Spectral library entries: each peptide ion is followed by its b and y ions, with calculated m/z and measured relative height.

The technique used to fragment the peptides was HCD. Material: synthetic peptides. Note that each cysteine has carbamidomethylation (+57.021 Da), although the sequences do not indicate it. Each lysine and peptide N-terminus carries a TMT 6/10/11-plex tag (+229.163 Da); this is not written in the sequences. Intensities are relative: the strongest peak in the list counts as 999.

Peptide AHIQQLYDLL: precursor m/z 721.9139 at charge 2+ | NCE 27
245.186 : 30 y2
404.237 : 210 b5^2+
438.266 : 20 b2
460.779 : 280 b6^2+
523.276 : 20 y4
542.311 : 80 b7^2+
551.350 : 40 b3
599.825 : 999 b8^2+
656.367 : 140 b9^2+
679.409 : 50 b4
807.467 : 40 b5
920.552 : 60 b6
1083.615 : 20 b7
1198.642 : 30 b8

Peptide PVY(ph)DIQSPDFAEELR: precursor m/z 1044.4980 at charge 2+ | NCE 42
175.119 : 679 y1
288.203 : 679 y2
327.223 : 50 b1
417.246 : 240 y3
426.291 : 400 b2
546.288 : 60 y4
617.325 : 130 y5
669.321 : 140 b3
764.394 : 999 y6
784.348 : 859 b4
879.421 : 50 y7
897.432 : 190 b5
976.473 : 190 y8
1025.491 : 160 b6
1063.505 : 130 y9
1112.523 : 40 b7
1191.564 : 70 y10
1304.648 : 240 y11
1324.602 : 50 b9
1419.675 : 60 y12

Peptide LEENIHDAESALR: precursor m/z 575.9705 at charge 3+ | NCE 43
175.119 : 460 y1
288.203 : 40 y2
343.254 : 320 b1
359.240 : 40 y3
446.272 : 270 y4
449.723 : 70 y8^2+
472.297 : 440 b2
483.266 : 20 b6^2+
540.780 : 110 b7^2+
575.315 : 80 y5
601.339 : 679 b3
640.820 : 20 b9^2+
646.352 : 470 y6
715.382 : 999 b4
761.379 : 430 y7
828.466 : 170 b5
898.438 : 120 y8

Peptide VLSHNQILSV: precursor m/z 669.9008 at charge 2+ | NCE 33
205.118 : 20 y2
390.732 : 230 b5^2+
442.323 : 10 b2
454.761 : 999 b6^2+
511.303 : 410 b7^2+
529.355 : 30 b3
559.345 : 20 y5
567.845 : 100 b8^2+
611.361 : 40 b9^2+
666.414 : 50 b4
780.457 : 40 b5
908.515 : 20 b6
1021.599 : 10 b7